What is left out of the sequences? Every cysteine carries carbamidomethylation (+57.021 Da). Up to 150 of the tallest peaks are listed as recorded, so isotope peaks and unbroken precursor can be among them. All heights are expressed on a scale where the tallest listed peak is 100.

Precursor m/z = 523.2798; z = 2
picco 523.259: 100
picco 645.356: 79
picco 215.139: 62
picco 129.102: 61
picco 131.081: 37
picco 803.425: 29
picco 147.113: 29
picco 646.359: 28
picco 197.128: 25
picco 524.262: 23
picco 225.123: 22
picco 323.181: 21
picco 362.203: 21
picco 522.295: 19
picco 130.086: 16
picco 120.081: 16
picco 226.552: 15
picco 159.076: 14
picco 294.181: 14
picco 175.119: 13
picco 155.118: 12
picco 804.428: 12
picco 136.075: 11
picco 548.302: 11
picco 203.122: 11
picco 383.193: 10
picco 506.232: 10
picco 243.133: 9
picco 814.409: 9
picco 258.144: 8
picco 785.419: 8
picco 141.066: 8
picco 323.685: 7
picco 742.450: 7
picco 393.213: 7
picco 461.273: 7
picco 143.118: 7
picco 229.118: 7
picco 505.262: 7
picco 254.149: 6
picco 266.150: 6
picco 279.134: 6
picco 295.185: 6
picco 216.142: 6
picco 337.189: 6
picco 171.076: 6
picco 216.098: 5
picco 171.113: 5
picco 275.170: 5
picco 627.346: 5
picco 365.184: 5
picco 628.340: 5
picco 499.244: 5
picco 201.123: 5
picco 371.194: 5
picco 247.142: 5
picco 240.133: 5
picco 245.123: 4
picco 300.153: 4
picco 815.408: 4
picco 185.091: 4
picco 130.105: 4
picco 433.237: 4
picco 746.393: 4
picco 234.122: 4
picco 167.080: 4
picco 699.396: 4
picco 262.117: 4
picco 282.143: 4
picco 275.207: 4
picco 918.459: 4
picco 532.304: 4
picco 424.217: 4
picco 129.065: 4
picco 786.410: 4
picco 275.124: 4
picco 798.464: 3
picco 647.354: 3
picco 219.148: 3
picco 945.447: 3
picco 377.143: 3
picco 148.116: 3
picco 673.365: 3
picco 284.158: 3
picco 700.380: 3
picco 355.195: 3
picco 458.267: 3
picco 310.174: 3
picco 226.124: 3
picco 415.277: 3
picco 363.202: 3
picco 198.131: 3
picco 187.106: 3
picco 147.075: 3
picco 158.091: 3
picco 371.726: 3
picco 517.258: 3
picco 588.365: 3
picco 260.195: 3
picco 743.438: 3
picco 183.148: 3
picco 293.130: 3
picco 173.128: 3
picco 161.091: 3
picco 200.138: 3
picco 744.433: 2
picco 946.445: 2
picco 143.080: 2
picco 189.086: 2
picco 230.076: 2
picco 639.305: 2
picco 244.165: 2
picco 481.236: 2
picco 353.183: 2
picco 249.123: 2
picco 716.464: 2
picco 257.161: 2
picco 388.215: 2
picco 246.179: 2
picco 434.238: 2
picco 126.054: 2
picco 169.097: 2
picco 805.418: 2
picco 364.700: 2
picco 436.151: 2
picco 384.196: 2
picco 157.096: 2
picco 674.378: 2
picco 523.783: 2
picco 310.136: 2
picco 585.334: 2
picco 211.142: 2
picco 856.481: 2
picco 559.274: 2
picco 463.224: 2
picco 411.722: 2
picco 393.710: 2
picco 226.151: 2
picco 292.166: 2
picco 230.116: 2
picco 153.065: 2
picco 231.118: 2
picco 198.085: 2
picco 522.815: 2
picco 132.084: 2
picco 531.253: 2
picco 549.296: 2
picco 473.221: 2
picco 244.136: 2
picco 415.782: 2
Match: ELGTPSVSQK
Match confidence: very high, 99%
Modifications: none | Elemental formula: C44H76N12O17 | Matched intensity: 51% | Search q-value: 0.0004 | From protein: Metal-dependent enzyme (Ferpe_0513, H9UAV8) | Residues: 34-43 | Precursor neutral mass: 1044.545 Da
Peak identities: y1-H2O (129.10), y1-NH3 (130.09), y1-H2O 13C (130.11), int. GT-CO (131.08), int. GT-CO 13C (132.08), int. GT-H2O (141.07), int. LG-CO (143.12), y1 (147.11), y1 13C (148.12), int. PS-CO (157.10), int. GT (159.08), int. PS-H2O (167.08), int. SV-H2O (169.10), int. LG (171.11), int. PS (185.09), int. SV (187.11), int. SQ-H2O (198.09), a2 (215.14), int. SQ (216.10), a2 13C (216.14), b2-H2O (225.12), b2 (243.13), b2 13C (244.14), y2-H2O (257.16), y2-NH3 (258.14), int. PSV-H2O (266.15), y2 (275.17), b3-H2O (282.14), int. PSV (284.16), b3 (300.15), y6(2+) (323.18), y6(2+) 13C (323.69), y3 (362.20), y7-H2O(2+) (364.70), int. PSVS (371.19), b4-H2O (383.19), b4-H2O 13C (384.20), y8-H2O(2+) (393.21), y4 (461.27), y5 (548.30), y6-H2O (627.35), y6 (645.36), y6 13C (646.36), y8-H2O (785.42), y8 (803.43), y8 13C (804.43)

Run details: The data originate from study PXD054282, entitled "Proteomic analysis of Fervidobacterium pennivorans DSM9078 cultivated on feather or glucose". The sample was prepared from Fervidobacterium pennivorans DSM 9078. The sample: strain: DSM 9078; genome: CP003260. Protease for the digest: trypsin. Which instrument? Orbitrap Exploris 480.